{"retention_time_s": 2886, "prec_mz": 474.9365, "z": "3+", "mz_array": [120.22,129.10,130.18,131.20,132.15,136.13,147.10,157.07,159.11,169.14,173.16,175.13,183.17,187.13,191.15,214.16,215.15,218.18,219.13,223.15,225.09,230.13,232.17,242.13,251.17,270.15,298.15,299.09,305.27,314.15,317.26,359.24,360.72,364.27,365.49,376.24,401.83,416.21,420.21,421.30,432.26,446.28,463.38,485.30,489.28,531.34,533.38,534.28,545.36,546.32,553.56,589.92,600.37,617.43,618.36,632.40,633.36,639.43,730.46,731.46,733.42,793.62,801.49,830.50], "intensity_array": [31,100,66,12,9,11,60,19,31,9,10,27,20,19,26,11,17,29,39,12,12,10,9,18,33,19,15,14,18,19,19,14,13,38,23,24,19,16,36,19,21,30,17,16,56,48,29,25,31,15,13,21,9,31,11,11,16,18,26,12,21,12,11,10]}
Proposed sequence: IHLVTGDGVVDVAK, very strong
Formula: C63H107N17O20 | Monoisotopic mass: 1421.7878 Da | Precursor error: -0.1 ppm | Intensity explained: 30% | Protein: HpcE protein (MSMEG_2007, A0QTY3) | Precursor neutral mass: 1421.788 Da | Order not shown by the fragments: I1-H2, T5-G6, D7-V9
Peak annotations:
y1: 147.10
y2: 218.18
y3: 317.26
y3²⁺: 159.11
y4: 432.26
y5: 531.34
y8²⁺: 401.83
b2: 251.17
b3: 364.27
b4: 463.38
b4²⁺: 232.17
y1-H2O: 129.10
a2: 223.15

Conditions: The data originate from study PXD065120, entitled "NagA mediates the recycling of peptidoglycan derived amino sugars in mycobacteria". Species: Mycolicibacterium smegmatis. The sample: material: whole cells; medium: Middlebrook 7H9; time: mid-exponential phase (OD600 0.8); genotype: wild type. The proteins were cleaved with trypsin. Note that the instrument was Orbitrap Fusion. Fragment masses are of low resolution, good to about 0.5 m/z.